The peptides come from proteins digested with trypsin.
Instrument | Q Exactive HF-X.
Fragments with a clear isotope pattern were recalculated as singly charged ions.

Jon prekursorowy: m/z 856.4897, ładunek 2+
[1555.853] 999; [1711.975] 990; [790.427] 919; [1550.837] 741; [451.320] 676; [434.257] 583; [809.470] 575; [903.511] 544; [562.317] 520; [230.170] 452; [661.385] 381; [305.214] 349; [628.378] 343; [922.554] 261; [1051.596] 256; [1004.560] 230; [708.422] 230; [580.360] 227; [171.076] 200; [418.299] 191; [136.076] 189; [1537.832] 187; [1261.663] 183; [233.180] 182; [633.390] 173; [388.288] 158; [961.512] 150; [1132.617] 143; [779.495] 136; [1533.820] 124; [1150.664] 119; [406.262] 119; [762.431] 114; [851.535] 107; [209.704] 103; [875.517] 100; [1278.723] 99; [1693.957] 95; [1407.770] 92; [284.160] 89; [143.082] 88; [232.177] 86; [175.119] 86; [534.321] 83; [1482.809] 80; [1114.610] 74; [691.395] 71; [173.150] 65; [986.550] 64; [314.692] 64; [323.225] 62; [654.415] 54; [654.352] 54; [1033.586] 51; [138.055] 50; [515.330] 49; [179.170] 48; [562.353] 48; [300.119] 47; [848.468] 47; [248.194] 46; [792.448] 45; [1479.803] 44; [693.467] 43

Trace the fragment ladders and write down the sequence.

The precursor ion (m/z 856.4897, charge 2+) has a neutral mass of 1710.965 Da.

In the y series, reading runs from the C-terminus and begins at water plus a proton (19.018):
y1 451.320: +432.302 = K(+304.21)
y2 580.360: +129.040 = E
y3 708.422: +128.062 = Q
y4 809.470: +101.048 = T
y5 922.554: +113.084 = L/I
y6 1051.596: +129.042 = a gap consistent with E
y7 1150.664: +99.068 = V
y8 1278.723: +128.059 = Q
Going from the last y ion to the whole peptide (MH+): 433.25 = E with the terminal +304.21

b ions: N-terminus first, starting mass one proton (1.007):
b1 434.257: +433.250 = E with the terminal +304.21
b2 562.317: +128.060 = Q
b3 661.385: +99.068 = V
b4 790.427: +129.042 = a gap consistent with E
b5 903.511: +113.084 = L/I
b6 1004.560: +101.049 = T
b7 1132.617: +128.057 = Q
b8 1261.663: +129.046 = E
Between the last b ion and the whole peptide (MH+ - H2O): 432.30 = K(+304.21)

Reading, N- to C-terminus: [TMTpro]-EQV(129.042 Da)LTQEK[TMTpro] (unresolved stretches are given as masses). Mass does not tell L from I, so L stands for either.

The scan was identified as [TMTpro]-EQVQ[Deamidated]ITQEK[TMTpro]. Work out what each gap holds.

129.042: Q[Deamidated], 129.043 by calculation
The whole peptide comes to 1710.965 Da, against 1710.965 measured.

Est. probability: 0.99
Peak annotations: intact tag 305.214, a1 406.262, b1 434.257, y1 451.320, a2 534.321, b2 562.317, y2-H2O 562.353, y2 580.360, a3 633.390, b3 661.385, y3-NH3 691.395, y3 708.422, a4 762.431, b4 790.427, y4-NH3 792.448, y4 809.470, a5 875.517, b5 903.511, y5 922.554, b6-H2O 986.550, b6 1004.560, y6-H2O 1033.586, y6 1051.596, b7-H2O 1114.610, b7 1132.617, y7 1150.664, b8 1261.663, y8 1278.723, precursor 1711.975